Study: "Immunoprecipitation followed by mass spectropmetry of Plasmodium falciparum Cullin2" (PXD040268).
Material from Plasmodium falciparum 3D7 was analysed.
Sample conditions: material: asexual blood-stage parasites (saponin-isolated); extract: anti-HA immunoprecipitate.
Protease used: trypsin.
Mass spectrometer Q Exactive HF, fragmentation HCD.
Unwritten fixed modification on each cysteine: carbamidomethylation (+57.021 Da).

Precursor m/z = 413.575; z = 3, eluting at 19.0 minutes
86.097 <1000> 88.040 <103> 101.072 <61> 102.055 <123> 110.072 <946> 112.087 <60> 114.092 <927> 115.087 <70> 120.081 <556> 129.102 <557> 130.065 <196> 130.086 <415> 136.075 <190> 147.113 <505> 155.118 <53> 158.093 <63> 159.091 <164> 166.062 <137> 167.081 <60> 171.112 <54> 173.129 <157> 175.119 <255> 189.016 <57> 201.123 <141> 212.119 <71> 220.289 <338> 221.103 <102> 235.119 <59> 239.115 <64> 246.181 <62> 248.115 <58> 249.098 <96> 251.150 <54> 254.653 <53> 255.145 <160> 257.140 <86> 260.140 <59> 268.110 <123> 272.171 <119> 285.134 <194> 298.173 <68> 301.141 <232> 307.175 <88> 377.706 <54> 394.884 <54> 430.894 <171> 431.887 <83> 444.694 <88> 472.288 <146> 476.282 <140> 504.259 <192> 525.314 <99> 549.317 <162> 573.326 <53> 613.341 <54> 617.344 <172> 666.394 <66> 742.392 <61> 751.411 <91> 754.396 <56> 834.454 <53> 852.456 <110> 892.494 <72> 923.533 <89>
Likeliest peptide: (ac)-VSIRPAPETVK
P(correct): 85%
Mods: acetylation on the N-terminus
Theoretical neutral mass: 1237.7030 Da
Bonds covered: 5 of 10
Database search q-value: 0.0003
Peak assignments: 86.097 immonium L/I, 114.092 a1, 129.102 y1-18, 147.113 y1, 130.086 y1-17, 549.317 y10^2, 201.123 a2, 102.055 immonium E, 892.494 b8, 666.394 b6, 246.181 y2, 112.087 immonium R-17, 573.326 y5